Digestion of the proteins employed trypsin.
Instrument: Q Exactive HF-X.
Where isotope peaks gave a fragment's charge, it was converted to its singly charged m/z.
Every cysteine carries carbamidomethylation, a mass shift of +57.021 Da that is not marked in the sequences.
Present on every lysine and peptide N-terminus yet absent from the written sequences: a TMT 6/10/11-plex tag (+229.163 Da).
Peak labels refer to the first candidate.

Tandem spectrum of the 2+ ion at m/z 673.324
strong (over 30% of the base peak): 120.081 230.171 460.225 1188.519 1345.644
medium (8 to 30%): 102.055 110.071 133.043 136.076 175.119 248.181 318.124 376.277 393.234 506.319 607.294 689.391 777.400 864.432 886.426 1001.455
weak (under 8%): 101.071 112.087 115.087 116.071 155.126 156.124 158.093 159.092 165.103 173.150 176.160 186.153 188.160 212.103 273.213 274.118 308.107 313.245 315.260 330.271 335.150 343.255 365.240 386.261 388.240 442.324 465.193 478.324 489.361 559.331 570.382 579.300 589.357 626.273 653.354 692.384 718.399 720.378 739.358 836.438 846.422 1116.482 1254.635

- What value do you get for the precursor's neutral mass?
  M = (m/z − 1.00728) × 2 = 1344.633 Da.

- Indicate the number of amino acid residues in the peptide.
  9 residues in total.

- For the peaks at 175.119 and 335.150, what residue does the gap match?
  That is a gap of 160.031, so it matches cysteine (C) with carbamidomethylation (residue mass 160.031).

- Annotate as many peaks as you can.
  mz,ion
175.119,y1
335.150,y2
626.273,y5
739.358,y6
886.426,y7
1001.455,y8
460.225,b2
607.294,b3
720.378,b4
777.400,b5
864.432,b6
158.093,y1-NH3
318.124,y2-NH3
465.193,y3-NH3
846.422,b6-H2O
579.300,a3
692.384,a4
836.438,a6
1345.644,precursor
112.087,Imm-R-NH3
120.081,Imm-F
133.043,Imm-C(cam)
230.171,tag ion

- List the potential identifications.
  {"DDFLGSFCR": "confident"}

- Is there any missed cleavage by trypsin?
  None present.

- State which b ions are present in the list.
  b2, b3, b4, b5 and b6.